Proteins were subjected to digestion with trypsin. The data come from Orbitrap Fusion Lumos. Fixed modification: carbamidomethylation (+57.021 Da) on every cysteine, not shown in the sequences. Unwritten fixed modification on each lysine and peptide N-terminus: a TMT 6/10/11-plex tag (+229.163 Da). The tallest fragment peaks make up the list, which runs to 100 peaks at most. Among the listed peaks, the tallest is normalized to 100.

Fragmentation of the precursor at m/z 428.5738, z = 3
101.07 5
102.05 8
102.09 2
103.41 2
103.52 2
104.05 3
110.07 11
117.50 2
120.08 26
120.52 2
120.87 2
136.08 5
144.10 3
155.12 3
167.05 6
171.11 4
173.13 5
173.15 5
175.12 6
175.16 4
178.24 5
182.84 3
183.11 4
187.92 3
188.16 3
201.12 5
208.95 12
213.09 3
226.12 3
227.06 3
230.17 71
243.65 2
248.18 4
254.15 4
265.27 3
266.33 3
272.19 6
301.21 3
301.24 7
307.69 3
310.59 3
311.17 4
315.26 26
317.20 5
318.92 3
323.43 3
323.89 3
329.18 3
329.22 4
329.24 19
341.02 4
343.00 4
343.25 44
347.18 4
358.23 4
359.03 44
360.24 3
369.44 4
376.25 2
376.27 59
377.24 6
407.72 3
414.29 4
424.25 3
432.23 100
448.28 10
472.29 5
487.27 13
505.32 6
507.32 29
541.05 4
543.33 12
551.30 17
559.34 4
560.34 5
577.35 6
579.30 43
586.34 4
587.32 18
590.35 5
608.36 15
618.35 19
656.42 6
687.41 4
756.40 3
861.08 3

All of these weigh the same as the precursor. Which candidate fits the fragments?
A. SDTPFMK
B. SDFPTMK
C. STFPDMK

B
Per candidate, the matched b and y ions number 4 for A, 6 for B and 3 for C.

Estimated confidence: 0.95
Annotation: 432.23: b2, 230.17: cleaved tag, 376.27: y1, 579.30: b3, 507.32: y2, 120.08: imm(F), 551.30: a3, 608.36: y3, 317.20: b1, 590.35: y3-H2O, 687.41: y4-H2O, 104.05: imm(M)